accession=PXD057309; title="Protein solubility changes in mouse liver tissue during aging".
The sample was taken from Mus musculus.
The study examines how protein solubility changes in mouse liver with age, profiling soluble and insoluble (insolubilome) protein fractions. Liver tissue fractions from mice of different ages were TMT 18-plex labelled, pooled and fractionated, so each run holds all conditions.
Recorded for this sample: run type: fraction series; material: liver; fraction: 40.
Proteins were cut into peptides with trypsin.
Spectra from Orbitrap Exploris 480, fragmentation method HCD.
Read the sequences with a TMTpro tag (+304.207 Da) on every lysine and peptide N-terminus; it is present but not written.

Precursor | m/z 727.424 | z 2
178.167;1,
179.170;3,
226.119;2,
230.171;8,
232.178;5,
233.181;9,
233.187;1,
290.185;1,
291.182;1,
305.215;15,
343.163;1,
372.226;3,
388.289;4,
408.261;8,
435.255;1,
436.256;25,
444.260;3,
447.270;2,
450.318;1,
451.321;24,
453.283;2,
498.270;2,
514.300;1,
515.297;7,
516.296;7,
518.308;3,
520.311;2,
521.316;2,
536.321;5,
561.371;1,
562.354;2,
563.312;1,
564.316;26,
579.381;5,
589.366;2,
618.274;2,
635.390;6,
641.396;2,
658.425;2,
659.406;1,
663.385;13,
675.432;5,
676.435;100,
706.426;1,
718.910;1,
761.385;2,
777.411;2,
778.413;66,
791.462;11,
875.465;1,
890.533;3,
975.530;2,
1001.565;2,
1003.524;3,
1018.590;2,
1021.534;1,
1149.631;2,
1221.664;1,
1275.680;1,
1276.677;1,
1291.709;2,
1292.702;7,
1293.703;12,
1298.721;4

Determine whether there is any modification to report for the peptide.
No, nothing to report.

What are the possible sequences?
MQVDPQK, 99%

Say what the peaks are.
451.321 (y1); 579.381 (y2); 676.435 (y3); 791.462 (y4); 890.533 (y5); 1018.590 (y6); 436.256 (b1); 564.316 (b2); 663.385 (b3); 778.413 (b4); 875.465 (b5); 1003.524 (b6); 561.371 (y2-H2O); 562.354 (y2-NH3); 658.425 (y3-H2O); 659.406 (y3-NH3); 1001.565 (y6-NH3); 761.385 (b4-NH3); 408.261 (a1); 536.321 (a2); 635.390 (a3); 975.530 (a6); 718.910 (precursor-NH3^2); 226.119 (int PQ); 343.163 (int QVD); 305.215 (cleaved tag)

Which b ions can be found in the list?
b1, b2, b3, b4, b5 and b6.

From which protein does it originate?
Solute carrier family 25 member 3 (Slc25a3, Q8VEM8), residues 88 to 94.